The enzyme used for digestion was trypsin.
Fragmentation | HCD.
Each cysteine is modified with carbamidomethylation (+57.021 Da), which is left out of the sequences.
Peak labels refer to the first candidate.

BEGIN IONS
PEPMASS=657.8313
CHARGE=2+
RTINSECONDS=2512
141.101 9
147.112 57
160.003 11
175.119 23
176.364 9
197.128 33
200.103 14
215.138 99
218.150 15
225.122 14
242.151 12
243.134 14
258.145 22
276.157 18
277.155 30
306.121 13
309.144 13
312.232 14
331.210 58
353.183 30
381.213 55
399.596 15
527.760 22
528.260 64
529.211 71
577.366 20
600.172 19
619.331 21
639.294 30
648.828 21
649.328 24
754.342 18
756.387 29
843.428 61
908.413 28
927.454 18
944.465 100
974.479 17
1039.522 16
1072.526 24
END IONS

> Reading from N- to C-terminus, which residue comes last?
Lysine, i.e. K.

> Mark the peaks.
147.112,y1+ +K
276.157,y2+ +E
619.331,y5+ +TEL
756.387,y6+ +H
843.428,y7+ +S
944.465,y8+ +T
1072.526,y9+ +Q
243.134,b2+ +EL
258.145,y2-H2O+
927.454,y8-NH3+
527.760,y9-H2O++
528.260,y9-NH3++
225.122,b2-H2O+
353.183,b3-H2O+
908.413,b8-H2O+
215.138,a2+
648.828,prec-H2O++
649.328,prec-NH3++
242.151,internal LQ

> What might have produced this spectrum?
ELQTSHTELEK
Chance of being right: 0.99

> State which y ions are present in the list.
y1, y2, y5, y6, y7, y8 and y9.

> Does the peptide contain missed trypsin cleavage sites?
Count: 0.

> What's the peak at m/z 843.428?
The ion at m/z 843.428 is y7+, corresponding to the last 7 residues (SHTELEK), charge 1+.